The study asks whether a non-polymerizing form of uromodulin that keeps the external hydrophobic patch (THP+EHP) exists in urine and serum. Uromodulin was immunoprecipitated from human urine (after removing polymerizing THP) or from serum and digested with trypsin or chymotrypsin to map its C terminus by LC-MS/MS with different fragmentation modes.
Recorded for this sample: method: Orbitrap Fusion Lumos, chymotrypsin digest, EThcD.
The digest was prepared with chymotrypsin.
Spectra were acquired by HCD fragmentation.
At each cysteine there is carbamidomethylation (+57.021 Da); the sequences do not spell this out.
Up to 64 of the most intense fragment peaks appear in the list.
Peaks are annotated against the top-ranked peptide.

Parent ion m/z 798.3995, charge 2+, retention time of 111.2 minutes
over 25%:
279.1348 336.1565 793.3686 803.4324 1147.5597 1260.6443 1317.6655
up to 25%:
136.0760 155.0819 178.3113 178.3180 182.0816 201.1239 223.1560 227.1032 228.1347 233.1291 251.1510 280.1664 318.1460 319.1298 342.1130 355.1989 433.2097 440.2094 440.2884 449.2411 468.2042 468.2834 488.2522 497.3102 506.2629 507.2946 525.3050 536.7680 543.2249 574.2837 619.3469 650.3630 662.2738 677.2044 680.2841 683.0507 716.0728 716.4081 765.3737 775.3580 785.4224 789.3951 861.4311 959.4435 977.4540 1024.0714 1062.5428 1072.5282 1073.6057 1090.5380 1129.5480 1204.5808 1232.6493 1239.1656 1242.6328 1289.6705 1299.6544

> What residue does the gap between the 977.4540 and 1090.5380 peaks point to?
A gap of 113.0840 fits leucine or isoleucine (L/I), residue mass 113.0841.

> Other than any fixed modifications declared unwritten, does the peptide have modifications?
None to report.

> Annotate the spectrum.
182.0816 (y1 +Y) | 279.1348 (y2 +P) | 336.1565 (y3 +G) | 449.2411 (y4 +L) | 506.2629 (y5 +G) | 619.3469 (y6 +L) | 803.4324 (y8 +PS) | 251.1510 (b2 +HI) | 468.2042 (b4 +GC) | 680.2841 (b6 +PD) | 793.3686 (b7 +I) | 977.4540 (b9 +PS) | 1090.5380 (b10 +L) | 1147.5597 (b11 +G) | 574.2837 (b11(2+)) | 1260.6443 (b12 +L) | 1317.6655 (b13 +G) | 318.1460 (y3-H2O) | 785.4224 (y8-H2O) | 662.2738 (b6-H2O) | 775.3580 (b7-H2O) | 959.4435 (b9-H2O) | 1072.5282 (b10-H2O) | 536.7680 (b10-H2O(2+)) | 1129.5480 (b11-H2O) | 1242.6328 (b12-H2O) | 1299.6544 (b13-H2O) | 223.1560 (a2) | 440.2094 (a4) | 765.3737 (a7) | 1062.5428 (a10) | 1232.6493 (a12) | 1289.6705 (a13) | 789.3951 (precursor-H2O(2+)) | 155.0819 (GP internal) | 201.1239 (SL internal) | 228.1347 (GLG internal) | 355.1989 (PSLG internal) | 468.2834 (PSLGL internal) | 525.3050 (PSLGLG internal) | 136.0760 (Y immonium)

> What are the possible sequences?
HIGCPDIPSLGLGPY, 99%

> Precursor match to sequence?
The expected m/z is 798.3980, making the error +1.9 ppm.

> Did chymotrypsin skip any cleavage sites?
Yes, 2: after L10 and L12.

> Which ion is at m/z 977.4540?
The identity of the m/z 977.4540 peak is b9: the first 9 residues (HIGCPDIPS), charge 1+.